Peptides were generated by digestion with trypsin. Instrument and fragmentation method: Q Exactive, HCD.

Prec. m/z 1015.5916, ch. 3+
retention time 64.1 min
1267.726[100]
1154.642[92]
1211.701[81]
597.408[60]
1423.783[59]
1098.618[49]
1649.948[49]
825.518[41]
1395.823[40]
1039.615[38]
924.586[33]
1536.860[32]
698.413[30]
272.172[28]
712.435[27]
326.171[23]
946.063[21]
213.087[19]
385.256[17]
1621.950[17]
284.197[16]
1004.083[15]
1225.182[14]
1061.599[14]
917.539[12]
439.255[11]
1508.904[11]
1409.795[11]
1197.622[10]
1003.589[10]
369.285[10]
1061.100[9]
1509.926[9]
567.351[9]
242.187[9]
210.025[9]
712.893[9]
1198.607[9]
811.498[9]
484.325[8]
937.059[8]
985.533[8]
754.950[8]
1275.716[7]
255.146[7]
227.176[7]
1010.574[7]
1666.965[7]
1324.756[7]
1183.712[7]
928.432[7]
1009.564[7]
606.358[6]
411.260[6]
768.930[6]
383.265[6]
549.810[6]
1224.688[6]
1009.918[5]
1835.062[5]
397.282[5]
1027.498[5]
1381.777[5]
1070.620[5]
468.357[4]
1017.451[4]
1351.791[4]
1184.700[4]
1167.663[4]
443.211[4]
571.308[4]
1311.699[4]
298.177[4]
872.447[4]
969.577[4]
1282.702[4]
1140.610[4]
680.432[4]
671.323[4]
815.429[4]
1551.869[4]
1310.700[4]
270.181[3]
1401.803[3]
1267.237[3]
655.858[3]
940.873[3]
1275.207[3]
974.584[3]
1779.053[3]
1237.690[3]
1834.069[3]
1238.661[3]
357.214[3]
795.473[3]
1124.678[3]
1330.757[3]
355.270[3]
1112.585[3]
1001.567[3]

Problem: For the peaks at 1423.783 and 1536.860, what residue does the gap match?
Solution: Observed 113.077, residue mass 113.084, matched to leucine or isoleucine (L/I).

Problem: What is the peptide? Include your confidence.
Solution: LIGLVTSREEIPDLLKLDDVIDLVIPR [confident, 99%]

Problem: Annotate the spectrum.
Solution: {"272.172": "y2", "385.256": "y3", "484.325": "y4", "712.435": "y6", "825.518": "y7", "924.586": "y8", "1039.615": "y9", "1154.642": "y10", "1267.726": "y11", "1395.823": "y12", "698.413": "y12^2+", "1508.904": "y13", "754.950": "y13^2+", "811.498": "y14^2+", "1834.069": "y16", "917.539": "y16^2+", "1275.207": "y22^2+", "1324.756": "y23^2+", "1409.795": "y25^2+", "227.176": "b2", "284.197": "b3", "397.282": "b4", "969.577": "b9", "1098.618": "b10", "549.810": "b10^2+", "1211.701": "b11", "606.358": "b11^2+", "1423.783": "b13", "1536.860": "b14", "768.930": "b14^2+", "1649.948": "b15", "946.063": "b17^2+", "1003.589": "b18^2+", "1061.100": "b19^2+", "1224.688": "b22^2+", "1330.757": "b24^2+", "255.146": "y2-NH3", "937.059": "b17-H2O^2+", "369.285": "a4", "1070.620": "a10", "1183.712": "a11", "1621.950": "a15", "1009.918": "precursor-NH3^3+", "213.087": "int(PD)", "242.187": "int(LK)", "270.181": "int(GLV)", "326.171": "int(IPD)", "355.270": "int(LLK)", "357.214": "int(KLD)", "383.265": "int(IGLV)", "439.255": "int(IPDL)", "443.211": "int(LDDV)", "468.357": "int(LLKL)", "567.351": "int(PDLLK)", "680.432": "int(PDLLKL)", "1004.083": "b18^2+ 13C", "1061.599": "b19^2+ 13C", "1225.182": "b22^2+ 13C", "1275.716": "y22^2+ 13C", "1835.062": "y16 13C"}

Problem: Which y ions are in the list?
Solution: y2, y3, y4, y6, y7, y8, y9, y10, y11, y12, y13, y14, y16, y22, y23 and y25.

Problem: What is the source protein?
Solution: Delta-1-pyrroline-5-carboxylate synthase A (P5CSA, P54887), residues 464 to 490; number of other genes with the same peptide: 6.